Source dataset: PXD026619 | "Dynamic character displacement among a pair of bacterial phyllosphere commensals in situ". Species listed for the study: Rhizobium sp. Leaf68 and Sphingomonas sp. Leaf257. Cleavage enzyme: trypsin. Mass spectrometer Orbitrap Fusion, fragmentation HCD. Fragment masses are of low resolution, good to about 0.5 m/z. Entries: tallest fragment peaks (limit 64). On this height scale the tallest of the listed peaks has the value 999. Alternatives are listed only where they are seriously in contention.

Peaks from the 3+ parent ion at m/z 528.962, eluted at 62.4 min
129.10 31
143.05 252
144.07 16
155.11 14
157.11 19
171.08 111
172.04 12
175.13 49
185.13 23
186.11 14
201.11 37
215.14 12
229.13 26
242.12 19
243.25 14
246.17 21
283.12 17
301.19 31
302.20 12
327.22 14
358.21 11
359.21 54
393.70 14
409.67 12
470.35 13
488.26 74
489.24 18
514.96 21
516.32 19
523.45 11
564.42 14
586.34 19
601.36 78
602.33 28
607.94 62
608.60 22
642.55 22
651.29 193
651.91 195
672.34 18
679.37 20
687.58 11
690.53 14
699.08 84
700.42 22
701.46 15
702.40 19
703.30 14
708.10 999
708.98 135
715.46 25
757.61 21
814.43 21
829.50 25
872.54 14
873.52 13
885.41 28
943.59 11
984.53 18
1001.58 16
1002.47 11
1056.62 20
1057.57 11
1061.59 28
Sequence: AVLSGRGDEVLELAR 0.99
Modified residues: none | Matched intensity: 67% | Bond coverage: 11 of 14 | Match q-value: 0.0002 | Protein match: Pyruvate dehydrogenase [ubiquinone] (poxB, A0A7Y7US09) | Residues: 555-569 | Measured neutral mass: 1583.864 Da | Stretches of unproven order: G5-D8
Peak assignments: y1 at 175.13; y2 at 246.17; y3 at 359.21; y4 at 488.26; y5 at 601.36; y5^2 at 301.19; y6 at 700.42; y7 at 829.50; y11^2 at 607.94; y12^2 at 651.29; y13^2 at 708.10; y14^2 at 757.61; b2 at 171.08; b9 at 885.41; y2-17 at 229.13; y13-18^2 at 699.08; a2 or b3^2 at 143.05; y4+i at 489.24; y5+i at 602.33